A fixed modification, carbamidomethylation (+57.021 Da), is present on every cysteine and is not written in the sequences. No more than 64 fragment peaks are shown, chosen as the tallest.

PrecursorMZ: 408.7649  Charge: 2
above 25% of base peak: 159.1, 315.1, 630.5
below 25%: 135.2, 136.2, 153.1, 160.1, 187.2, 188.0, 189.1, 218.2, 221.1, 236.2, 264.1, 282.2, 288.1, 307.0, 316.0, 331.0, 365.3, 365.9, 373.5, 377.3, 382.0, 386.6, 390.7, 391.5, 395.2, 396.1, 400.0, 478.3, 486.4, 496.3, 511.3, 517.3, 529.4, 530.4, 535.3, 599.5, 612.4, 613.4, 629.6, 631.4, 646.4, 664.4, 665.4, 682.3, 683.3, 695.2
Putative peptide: SVTK(+6)LEK(+6)
Conf.: near certain, 99%
Other possibilities: n/a
Mass error: -0.3 ppm | Bond coverage: 6 of 6 | Protein: Tropomyosin alpha-1 chain (Tpm1, P58771) | Position in protein: 245-251 | Precursor neutral mass: 815.515 Da | Residues the ladder does not order: none
Assignments: 630.5: y(5), 159.1: a(2), 631.4: y(5) 13C, 400.0: prec-H2O++, 187.2: b(2), 612.4: y(5)-H2O, 664.4: b(6), 153.1: y(1), 395.2: y(3), 529.4: y(4), 365.3: y(6)++, 646.4: b(6)-H2O, 135.2: y(1)-H2O, 665.4: b(6) 13C, 511.3: y(4)-H2O, 535.3: b(5), 530.4: y(4) 13C, 396.1: y(3) 13C

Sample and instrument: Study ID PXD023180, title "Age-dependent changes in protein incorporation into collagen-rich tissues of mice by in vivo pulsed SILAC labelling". The sample under study is from Mus musculus. The enzyme used for digestion was trypsin. Fragmentation technique: CID. Fragment masses are of low resolution, good to about 0.5 m/z.